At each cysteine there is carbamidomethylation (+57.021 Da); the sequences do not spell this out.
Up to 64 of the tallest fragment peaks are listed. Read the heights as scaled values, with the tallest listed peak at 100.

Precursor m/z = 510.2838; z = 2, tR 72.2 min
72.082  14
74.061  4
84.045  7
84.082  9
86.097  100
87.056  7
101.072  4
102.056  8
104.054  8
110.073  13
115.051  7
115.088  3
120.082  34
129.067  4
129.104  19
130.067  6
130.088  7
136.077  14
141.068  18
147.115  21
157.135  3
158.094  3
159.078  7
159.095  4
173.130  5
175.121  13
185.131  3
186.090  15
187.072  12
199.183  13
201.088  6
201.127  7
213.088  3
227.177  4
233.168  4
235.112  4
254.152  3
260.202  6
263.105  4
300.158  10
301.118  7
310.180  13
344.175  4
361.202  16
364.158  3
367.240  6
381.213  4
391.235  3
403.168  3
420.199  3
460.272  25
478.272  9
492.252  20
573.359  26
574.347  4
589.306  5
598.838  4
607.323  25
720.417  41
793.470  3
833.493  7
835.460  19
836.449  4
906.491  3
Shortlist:
  ADLIESMLK	0.99
Modifications: none; Intensity explained: 48%; Bonds covered: 7 of 8; From protein: L-lactate dehydrogenase B chain (LDHB, P07195); Protein positions: 258-266; Taxon: Homo sapiens; Measured neutral mass: 1018.553 Da; Cleavage: one end was not made by the enzyme; Order not fixed by the main ion series: A1-D2
Peak labels: 84.045 (immonium E-H2O), 84.082 (immonium K-NH3), 86.097 (immonium L/I), 102.056 (immonium E), 104.054 (immonium M), 129.104 (y1-H2O), 130.088 (y1-NH3), 147.115 (y1), 159.078 (a2), 187.072 (b2), 260.202 (y2), 300.158 (b3), 391.235 (y3), 460.272 (y4-H2O), 478.272 (y4), 589.306 (y5-H2O), 607.323 (y5), 720.417 (y6), 833.493 (y7)

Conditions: The biological material was derived from Homo sapiens. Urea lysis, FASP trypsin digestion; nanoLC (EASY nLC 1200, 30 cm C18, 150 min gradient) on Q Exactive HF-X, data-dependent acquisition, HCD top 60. Sample conditions: strain: HK-2; material: cells. Digestion: trypsin. Precursors were fragmented using HCD.